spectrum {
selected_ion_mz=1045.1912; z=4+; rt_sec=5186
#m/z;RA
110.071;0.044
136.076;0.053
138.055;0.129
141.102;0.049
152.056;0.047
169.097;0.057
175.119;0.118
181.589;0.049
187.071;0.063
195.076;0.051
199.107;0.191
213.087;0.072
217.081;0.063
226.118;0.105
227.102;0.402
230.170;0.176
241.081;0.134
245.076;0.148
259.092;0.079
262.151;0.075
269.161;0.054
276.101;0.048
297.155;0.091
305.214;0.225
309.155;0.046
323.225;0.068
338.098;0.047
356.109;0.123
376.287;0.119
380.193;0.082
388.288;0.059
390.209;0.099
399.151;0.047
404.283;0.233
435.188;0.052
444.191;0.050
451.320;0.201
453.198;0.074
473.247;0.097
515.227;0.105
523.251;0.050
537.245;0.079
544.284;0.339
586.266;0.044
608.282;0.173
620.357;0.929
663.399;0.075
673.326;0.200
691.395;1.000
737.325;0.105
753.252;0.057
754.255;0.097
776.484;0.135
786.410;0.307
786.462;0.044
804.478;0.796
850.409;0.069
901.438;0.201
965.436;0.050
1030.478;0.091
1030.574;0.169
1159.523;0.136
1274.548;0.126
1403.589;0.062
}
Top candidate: (+304.21)-VTDALPEPEPAGAM(+15.99)AAS(+79.97)EEGEEEEDEEDLEAM(+15.99)QSR, probability 90%
Modified residues: a TMTpro tag on the N-terminus, oxidation on M14, phosphorylation on S17 and oxidation on M32
Molecular formula: C160[13C]7H263N40[15N]2O76PS2
Mass error: -0.1 ppm
Share of listed intensity explained: 83%
Backbone bonds with an ion: 13 of 34
Observed mass: 4176.736 Da
Order not fixed by the main ion series: T2-D3, P6-E7, P8-E27
Peak identities:
m/z 175.12: y1
m/z 262.15: y2
m/z 390.21: y3
m/z 537.25: y4
m/z 608.28: y5
m/z 737.33: y6
m/z 850.41: y7
m/z 965.44: y8
m/z 404.28: b1
m/z 620.36: b3
m/z 691.40: b4
m/z 804.48: b5
m/z 1030.57: b7
m/z 473.25: y4-CH4SO
m/z 544.28: y5-CH4SO
m/z 673.33: y6-CH4SO
m/z 786.41: y7-CH4SO
m/z 901.44: y8-CH4SO
m/z 1030.48: y9-CH4SO
m/z 1159.52: y10-CH4SO
m/z 1274.55: y11-CH4SO
m/z 1403.59: y12-CH4SO
m/z 786.46: b5-H2O
m/z 376.29: a1
m/z 663.40: a4
m/z 776.48: a5
m/z 141.10: internal PA-CO
m/z 169.10: internal PA
m/z 187.07: internal DA
m/z 199.11: internal PE-CO
m/z 217.08: internal TD
m/z 226.12: internal PAG
m/z 227.10: internal PE
m/z 241.08: internal EE-H2O
m/z 245.08: internal ED
m/z 259.09: internal EE
m/z 276.10: internal M(+15.99)Q
m/z 297.16: internal PAGA
m/z 444.19: internal PAGAM(+15.99)
m/z 453.20: internal PEPE
m/z 515.23: internal PAGAM(+15.99)A
m/z 523.25: internal PEPAGA
m/z 305.21: intact tag

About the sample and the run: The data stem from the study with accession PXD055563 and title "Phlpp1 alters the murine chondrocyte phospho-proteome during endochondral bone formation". Source species: Mus musculus. The sample: material: chondrocytes; extract: phosphopeptide enriched (Fe-NTA); fraction: 04. Proteins were proteolysed with trypsin. Recorded on Orbitrap Fusion Lumos.